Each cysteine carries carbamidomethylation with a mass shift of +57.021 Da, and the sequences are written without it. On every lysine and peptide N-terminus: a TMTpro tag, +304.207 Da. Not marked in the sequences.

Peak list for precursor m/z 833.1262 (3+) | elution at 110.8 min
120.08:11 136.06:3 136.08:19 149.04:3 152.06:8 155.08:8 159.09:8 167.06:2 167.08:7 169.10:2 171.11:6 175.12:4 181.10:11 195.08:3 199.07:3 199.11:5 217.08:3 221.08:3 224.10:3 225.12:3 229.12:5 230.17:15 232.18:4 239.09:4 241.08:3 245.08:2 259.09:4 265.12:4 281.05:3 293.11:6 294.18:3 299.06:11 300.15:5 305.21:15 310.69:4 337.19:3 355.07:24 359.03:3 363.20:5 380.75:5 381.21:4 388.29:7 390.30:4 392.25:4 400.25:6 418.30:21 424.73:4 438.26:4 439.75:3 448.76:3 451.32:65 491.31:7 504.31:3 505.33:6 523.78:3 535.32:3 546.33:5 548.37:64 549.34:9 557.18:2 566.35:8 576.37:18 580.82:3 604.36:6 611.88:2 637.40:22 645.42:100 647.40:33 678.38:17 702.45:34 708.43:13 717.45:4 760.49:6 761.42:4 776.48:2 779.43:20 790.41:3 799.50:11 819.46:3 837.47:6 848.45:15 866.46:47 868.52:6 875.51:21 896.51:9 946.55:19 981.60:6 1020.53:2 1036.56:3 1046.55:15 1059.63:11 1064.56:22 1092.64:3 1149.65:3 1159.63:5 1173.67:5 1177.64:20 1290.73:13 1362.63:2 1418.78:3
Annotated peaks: y1 451.32, y2 548.37, y3 645.42, y4 702.45, y5 799.50, y5++ 400.25, b1 418.30, b2 549.34, b3 678.38, b4 779.43, b5 866.46, b7 1064.56, b8 1177.64, b9 1290.73, b10 1418.78, y6-H3PO4 868.52, y7-H3PO4 981.60, y7-H3PO4++ 491.31, y9-H3PO4++ 611.88, b4-H2O 761.42, b5-H2O 848.45, b7-H2O 1046.55, b8-H2O 1159.63, a1 390.30, a7 1036.56, a8 1149.65, internal PG 155.08, internal PT-CO 171.11, internal PT-H2O 181.10, internal PT 199.11, intact tag 305.21
Peptide call: IMETSPTLLQIS[Phospho]PGPPK
Match confidence: firm, 99%
Formula: C97[13C]14H188N21[15N]4O34PS
Precursor mass error: +0.3 ppm
Explained intensity: 56%
Protein match: Rab11 family-interacting protein 5 (Rab11fip5, Q8R361)
Residues: 629-645

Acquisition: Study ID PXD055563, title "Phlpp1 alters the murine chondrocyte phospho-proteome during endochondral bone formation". The origin of the sample is Mus musculus. Sample conditions: material: chondrocytes; extract: phosphopeptide enriched (Fe-NTA); fraction: 07. Cleaved with trypsin. Data were collected on Orbitrap Fusion Lumos.